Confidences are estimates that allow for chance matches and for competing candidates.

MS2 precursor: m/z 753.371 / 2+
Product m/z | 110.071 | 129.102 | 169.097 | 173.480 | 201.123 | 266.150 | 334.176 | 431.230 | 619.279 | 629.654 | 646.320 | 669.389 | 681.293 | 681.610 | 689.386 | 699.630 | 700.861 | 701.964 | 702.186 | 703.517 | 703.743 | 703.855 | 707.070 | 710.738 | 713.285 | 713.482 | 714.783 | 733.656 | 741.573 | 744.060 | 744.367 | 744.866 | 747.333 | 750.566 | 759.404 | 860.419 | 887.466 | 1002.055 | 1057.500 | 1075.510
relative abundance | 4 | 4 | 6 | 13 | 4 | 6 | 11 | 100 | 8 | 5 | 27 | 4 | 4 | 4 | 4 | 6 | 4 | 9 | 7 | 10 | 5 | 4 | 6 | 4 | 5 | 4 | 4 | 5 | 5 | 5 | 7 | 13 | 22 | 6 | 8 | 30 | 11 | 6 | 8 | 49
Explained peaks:
* 334.176 = y3
* 431.230 = y4
* 646.320 = y7
* 759.404 = y8
* 887.466 = y10
* 619.279 = b6
* 747.333 = b8
* 860.419 = b9
* 1075.510 = b12
* 1057.500 = b12-H2O
* 744.367 = p-H2O++
* 169.097 = int. PA
* 266.150 = int. PPA
What it could be:
#1 ATM(ox)EGIGAIGGTPPAF, good, 90%
PTMs: oxidation on M3 | Matched intensity: 65% | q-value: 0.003 | Order not shown by the fragments: A1-I6, G7-A8, G10-T12, P14-F16

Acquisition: The sample originates from Homo sapiens. Data were acquired on peptides that had not been treated with a protease. These spectra were measured on Orbitrap Fusion.